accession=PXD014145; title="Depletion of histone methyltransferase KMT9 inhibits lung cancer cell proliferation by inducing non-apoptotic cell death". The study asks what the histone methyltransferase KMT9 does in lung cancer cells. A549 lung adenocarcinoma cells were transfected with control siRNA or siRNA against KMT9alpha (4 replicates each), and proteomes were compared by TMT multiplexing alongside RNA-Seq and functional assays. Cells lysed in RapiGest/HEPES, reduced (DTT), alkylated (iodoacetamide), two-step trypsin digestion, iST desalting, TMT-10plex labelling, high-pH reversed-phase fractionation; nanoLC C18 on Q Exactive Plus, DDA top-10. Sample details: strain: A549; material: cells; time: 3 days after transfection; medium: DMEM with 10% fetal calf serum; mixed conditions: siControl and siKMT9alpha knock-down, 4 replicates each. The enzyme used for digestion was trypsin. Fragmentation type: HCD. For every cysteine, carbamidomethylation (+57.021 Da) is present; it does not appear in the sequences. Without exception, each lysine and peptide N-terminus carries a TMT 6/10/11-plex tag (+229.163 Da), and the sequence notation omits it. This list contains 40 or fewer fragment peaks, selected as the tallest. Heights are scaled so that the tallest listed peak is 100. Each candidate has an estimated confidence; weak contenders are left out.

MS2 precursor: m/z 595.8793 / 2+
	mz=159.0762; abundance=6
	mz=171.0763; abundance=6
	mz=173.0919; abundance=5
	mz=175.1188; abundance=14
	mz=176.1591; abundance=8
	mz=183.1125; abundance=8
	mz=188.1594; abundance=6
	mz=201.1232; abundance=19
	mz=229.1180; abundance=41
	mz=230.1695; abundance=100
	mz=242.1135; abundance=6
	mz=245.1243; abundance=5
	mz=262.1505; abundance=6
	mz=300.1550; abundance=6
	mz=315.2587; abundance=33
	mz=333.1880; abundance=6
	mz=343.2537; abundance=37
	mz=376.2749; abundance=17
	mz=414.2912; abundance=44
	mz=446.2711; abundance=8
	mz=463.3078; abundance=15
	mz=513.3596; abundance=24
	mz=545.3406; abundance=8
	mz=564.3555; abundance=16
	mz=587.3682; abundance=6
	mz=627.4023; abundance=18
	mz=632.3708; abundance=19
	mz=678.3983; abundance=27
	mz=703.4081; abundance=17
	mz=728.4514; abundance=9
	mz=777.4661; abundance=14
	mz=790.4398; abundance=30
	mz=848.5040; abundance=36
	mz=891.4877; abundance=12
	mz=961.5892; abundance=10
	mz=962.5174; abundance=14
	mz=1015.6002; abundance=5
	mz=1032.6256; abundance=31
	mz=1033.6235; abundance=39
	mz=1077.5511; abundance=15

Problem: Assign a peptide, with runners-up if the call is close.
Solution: IAVNTSK, probability 99%

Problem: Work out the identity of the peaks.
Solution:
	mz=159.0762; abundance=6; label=?
	mz=171.0763; abundance=6; label=?
	mz=173.0919; abundance=5; label=?
	mz=175.1188; abundance=14; label=?
	mz=176.1591; abundance=8; label=?
	mz=183.1125; abundance=8; label=?
	mz=188.1594; abundance=6; label=?
	mz=201.1232; abundance=19; label=?
	mz=229.1180; abundance=41; label=?
	mz=230.1695; abundance=100; label=whole tag
	mz=242.1135; abundance=6; label=?
	mz=245.1243; abundance=5; label=?
	mz=262.1505; abundance=6; label=?
	mz=300.1550; abundance=6; label=?
	mz=315.2587; abundance=33; label=a1
	mz=333.1880; abundance=6; label=?
	mz=343.2537; abundance=37; label=b1
	mz=376.2749; abundance=17; label=y1
	mz=414.2912; abundance=44; label=b2
	mz=446.2711; abundance=8; label=?
	mz=463.3078; abundance=15; label=y2
	mz=513.3596; abundance=24; label=b3
	mz=545.3406; abundance=8; label=?
	mz=564.3555; abundance=16; label=y3
	mz=587.3682; abundance=6; label=precursor-17^2
	mz=627.4023; abundance=18; label=b4
	mz=632.3708; abundance=19; label=?
	mz=678.3983; abundance=27; label=y4
	mz=703.4081; abundance=17; label=?
	mz=728.4514; abundance=9; label=b5
	mz=777.4661; abundance=14; label=y5
	mz=790.4398; abundance=30; label=?
	mz=848.5040; abundance=36; label=y6
	mz=891.4877; abundance=12; label=?
	mz=961.5892; abundance=10; label=?
	mz=962.5174; abundance=14; label=?
	mz=1015.6002; abundance=5; label=?
	mz=1032.6256; abundance=31; label=?
	mz=1033.6235; abundance=39; label=?
	mz=1077.5511; abundance=15; label=?

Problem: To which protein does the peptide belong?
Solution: Poly(A)-specific ribonuclease PARN (PARN, O95453), residues 493 to 499.

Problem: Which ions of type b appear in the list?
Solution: b1, b2, b3, b4 and b5.